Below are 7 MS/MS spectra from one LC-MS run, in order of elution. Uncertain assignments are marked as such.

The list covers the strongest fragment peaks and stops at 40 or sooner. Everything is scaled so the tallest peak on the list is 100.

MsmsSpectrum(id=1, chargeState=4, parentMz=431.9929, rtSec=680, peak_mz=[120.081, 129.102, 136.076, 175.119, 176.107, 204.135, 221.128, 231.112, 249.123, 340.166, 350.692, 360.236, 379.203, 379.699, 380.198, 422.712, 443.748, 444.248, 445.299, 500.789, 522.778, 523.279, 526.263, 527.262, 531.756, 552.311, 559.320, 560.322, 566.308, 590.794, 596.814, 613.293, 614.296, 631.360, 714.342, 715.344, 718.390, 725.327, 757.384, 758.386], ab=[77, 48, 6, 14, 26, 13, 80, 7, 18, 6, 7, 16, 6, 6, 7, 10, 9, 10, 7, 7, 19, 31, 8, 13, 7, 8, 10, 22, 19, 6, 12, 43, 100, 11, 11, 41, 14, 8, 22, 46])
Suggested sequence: SRICIIRGTMPHKGR - 90%
Modified residues: none
Precursor error: -1.5 ppm
Bonds covered: 4 of 14
Observed mass: 1723.942 Da
Peaks accounted for:
175.119: y_1+
360.236: y_3+
500.789: b_9++
566.308: b_10++

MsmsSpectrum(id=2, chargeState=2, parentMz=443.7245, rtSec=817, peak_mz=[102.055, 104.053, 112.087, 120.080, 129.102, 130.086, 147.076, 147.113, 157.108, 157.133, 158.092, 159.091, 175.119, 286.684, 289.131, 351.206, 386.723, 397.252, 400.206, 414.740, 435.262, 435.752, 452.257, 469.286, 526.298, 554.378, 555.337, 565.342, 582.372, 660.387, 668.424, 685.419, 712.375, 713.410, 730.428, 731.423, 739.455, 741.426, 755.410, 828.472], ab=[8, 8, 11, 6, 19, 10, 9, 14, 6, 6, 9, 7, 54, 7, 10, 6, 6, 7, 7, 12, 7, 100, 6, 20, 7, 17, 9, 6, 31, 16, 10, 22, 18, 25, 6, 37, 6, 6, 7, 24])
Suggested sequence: SSWEHLK - 90%
Modified residues: none
Precursor error: -0.0 ppm
Bonds covered: 5 of 6
Observed mass: 885.434 Da
Peaks accounted for:
147.113: y_1+
397.252: y_3+
526.298: y_4+
712.375: y_5+
400.206: y_6++
129.102: y_1-H2O+
130.086: y_1-NH3+
147.076: a_2+
102.055: imm. E
159.091: imm. W
Likely interfering peptide: RALQIMR (2+, m/z 444.27): y_1+ 175.119, b_4+ 469.286, b_5+ 582.372, y_5+ 660.387, b_6+ 713.410, y_6+ 731.423

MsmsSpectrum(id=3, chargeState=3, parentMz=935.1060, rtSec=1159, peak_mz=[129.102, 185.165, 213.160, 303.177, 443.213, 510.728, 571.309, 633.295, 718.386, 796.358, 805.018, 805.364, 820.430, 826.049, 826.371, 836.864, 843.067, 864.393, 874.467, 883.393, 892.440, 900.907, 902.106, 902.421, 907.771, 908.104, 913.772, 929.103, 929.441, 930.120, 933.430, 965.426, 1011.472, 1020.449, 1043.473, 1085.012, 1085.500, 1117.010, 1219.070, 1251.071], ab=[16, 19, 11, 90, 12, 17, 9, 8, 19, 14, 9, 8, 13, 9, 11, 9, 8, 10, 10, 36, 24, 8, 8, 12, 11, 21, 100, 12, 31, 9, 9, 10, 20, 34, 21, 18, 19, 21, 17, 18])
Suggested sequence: VLDDKFGVEKGM[+15.9949]M[+15.9949]STIHSYTNDQR - 99%
Modified residues: oxidation on M12 and oxidation on M13
Precursor error: +0.3 ppm
Bonds covered: 13 of 23
Observed mass: 2802.296 Da
Peaks accounted for:
303.177: y_2+
633.295: y_5+
796.358: y_6+
883.393: y_7+
1020.449: y_8+
510.728: y_8++
836.864: y_14++
900.907: y_15++
965.426: y_16++
1043.473: y_18++
1117.010: y_19++
826.049: y_21+++
864.393: y_22+++
213.160: b_2+
443.213: b_4+
571.309: b_5+
874.467: b_8+
892.440: b_16++
1251.071: b_22++
933.430: y_16-CH4SO++
1011.472: y_18-CH4SO++
1085.012: y_19-CH4SO++
185.165: a_2+
913.772: precursor-CH4SO+++
929.103: precursor-H2O+++
929.441: precursor-H2O+++ isotope

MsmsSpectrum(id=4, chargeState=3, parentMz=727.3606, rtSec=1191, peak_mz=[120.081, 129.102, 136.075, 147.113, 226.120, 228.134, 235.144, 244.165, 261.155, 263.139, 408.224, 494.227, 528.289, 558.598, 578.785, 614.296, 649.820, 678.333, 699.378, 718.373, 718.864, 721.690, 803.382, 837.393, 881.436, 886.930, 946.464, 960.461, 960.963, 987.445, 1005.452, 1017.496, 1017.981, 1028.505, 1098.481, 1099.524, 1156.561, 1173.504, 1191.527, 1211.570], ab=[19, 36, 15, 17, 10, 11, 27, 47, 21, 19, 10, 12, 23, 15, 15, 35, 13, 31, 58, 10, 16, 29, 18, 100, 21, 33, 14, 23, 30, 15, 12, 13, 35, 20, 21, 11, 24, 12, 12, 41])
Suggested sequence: FRGRENAHQELGYDVFNK - 60%
Observed mass: 2179.060 Da
Peaks accounted for:
147.113: y_1+
261.155: y_2+
408.224: y_3+
678.333: y_17+++
837.393: b_14++
886.930: b_15++
960.461: b_16++
129.102: y_1-H2O+
721.690: precursor-NH3+++
120.081: imm. F
136.075: imm. Y
960.963: b_16++ isotope

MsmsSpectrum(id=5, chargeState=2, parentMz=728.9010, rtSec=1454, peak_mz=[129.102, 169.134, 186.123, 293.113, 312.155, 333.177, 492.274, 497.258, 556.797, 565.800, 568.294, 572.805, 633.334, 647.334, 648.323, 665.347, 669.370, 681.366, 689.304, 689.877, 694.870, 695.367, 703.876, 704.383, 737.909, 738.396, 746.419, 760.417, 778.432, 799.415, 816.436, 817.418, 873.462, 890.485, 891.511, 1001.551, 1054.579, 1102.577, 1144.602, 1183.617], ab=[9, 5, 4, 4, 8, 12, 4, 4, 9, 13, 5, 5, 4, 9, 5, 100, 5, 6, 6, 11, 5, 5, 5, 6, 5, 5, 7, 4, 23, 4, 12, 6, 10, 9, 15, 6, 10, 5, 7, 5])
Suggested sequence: GLAIATLKPECGGAR - 55% or GLALATLKPECGGAR - 5%
Observed mass: 1455.787 Da
Peaks accounted for (best match):
689.304: y_7+
1102.577: y_11+
633.334: b_14-NH3++
Likely interfering peptide: QAVRDVFGKEYLLPAHQGR (3+, m/z 728.73): y_4+ 497.258, y_5+ 568.294, y_6+ 665.347, b_6+ 669.370, y_7+ 778.432, b_7+ 816.436, b_8+ 873.462, y_8+ 891.511, b_9+ 1001.551, y_9+ 1054.579, y_10+ 1183.617

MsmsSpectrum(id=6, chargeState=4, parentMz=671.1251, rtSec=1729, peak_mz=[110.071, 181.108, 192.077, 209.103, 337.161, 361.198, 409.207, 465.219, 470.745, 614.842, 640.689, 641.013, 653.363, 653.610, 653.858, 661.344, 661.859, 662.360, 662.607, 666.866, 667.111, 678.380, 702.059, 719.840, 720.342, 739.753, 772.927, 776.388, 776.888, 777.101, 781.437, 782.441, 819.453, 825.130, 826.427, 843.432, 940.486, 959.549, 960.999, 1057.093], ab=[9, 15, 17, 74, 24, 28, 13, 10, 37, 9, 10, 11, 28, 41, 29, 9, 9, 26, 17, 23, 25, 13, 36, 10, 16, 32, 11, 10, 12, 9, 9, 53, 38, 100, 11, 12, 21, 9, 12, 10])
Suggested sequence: AHQQLALVRMPQGRPARIPAEWR - 80% or AHQQLALVQMPQGRPVRIPAEWR - 5%
Observed mass: 2680.471 Da
Peaks accounted for (best match):
361.198: y_2+
640.689: y_16+++
678.380: y_17+++
702.059: y_18+++
739.753: y_19+++
782.441: y_20+++
825.130: y_21+++
653.363: y_22++++
209.103: b_2+
337.161: b_3+
465.219: b_4+
181.108: a_2+
666.866: precursor-NH3++++
110.071: imm. H
653.610: y_22++++ isotope
653.858: y_22++++ 2nd isotope
667.111: precursor-NH3++++ isotope

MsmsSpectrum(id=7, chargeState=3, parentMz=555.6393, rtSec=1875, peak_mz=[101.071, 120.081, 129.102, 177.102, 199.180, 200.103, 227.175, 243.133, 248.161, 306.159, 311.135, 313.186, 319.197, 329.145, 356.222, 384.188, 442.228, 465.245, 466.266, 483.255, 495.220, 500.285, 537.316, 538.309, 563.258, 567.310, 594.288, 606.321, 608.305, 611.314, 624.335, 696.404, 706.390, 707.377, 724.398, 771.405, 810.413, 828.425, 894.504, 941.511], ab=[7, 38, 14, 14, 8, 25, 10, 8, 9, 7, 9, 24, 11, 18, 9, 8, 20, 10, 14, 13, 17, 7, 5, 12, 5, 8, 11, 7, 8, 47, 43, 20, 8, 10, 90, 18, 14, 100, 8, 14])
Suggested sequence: ELRPDLHVLAETSGK - 85%
Modified residues: none
Precursor error: +4.0 ppm
Bonds covered: 4 of 14
Observed mass: 1663.896 Da
Peaks accounted for:
941.511: y_9+
243.133: b_2+
611.314: b_5+
306.159: b_5++
724.398: b_6+
537.316: b_9++
129.102: y_1-H2O+
594.288: b_5-NH3+
706.390: b_6-H2O+
707.377: b_6-NH3+
696.404: a_6+
465.245: DLHV internal

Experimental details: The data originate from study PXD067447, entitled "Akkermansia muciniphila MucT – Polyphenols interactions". The analysed material came from Akkermansia muciniphila ATCC BAA-835. Experimental condition: strain: MucT (ATCC BAA-835); material: cells; medium: basal medium; treatment: vehicle control; time: 21 h. Peptides were produced with trypsin as the protease. The mass spectrometer used was Orbitrap Exploris 480, with HCD as the fragmentation method.